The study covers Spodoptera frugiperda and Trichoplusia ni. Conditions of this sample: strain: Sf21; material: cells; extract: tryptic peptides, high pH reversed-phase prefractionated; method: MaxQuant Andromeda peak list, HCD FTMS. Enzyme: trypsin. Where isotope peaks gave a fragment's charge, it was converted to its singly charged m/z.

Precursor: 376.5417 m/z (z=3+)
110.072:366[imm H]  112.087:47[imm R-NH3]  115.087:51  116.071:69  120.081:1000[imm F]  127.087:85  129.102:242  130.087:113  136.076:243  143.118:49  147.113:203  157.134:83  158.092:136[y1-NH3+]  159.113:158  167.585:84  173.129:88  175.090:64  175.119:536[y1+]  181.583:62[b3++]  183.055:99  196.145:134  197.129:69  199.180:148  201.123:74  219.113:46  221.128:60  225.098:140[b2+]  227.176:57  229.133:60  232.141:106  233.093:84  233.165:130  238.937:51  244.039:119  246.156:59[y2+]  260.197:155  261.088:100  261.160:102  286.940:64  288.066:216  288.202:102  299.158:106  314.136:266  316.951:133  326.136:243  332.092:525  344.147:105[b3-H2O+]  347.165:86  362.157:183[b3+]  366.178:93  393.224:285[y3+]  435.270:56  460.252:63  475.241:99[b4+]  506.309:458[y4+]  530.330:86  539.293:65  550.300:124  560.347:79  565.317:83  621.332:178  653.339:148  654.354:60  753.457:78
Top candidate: HSHLFLFAR [99%]
PTMs: none
Intensity explained: 37%